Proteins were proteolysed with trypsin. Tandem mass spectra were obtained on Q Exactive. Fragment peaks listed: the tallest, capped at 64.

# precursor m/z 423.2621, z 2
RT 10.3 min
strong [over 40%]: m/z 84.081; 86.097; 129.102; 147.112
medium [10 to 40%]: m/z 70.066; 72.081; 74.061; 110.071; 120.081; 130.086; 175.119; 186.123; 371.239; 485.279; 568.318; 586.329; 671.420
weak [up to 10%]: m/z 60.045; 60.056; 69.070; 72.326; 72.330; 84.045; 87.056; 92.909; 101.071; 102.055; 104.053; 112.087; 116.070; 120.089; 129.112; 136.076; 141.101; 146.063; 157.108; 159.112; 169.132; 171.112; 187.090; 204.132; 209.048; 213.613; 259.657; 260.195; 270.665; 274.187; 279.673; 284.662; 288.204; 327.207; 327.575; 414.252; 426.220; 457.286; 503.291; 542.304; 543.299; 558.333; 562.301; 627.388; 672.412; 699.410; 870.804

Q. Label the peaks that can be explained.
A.
ion	m/z
y1	147.112
y2	260.195
b3	327.207
b5	485.279
b6	586.329
b7	699.410
y1-H2O	129.102
y1-NH3	130.086
b6-H2O	568.318
b6-H2O(2+)	284.662
a1	129.112
a5	457.286
a6	558.333
a7	671.420
p-H2O(2+)	414.252
int GL	171.112
imm. S	60.045
imm. T	74.061
imm. K-NH3	84.081
imm. L/I	86.097
imm. R-NH3	112.087

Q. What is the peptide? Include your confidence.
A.
1. RGLSATIK, 95%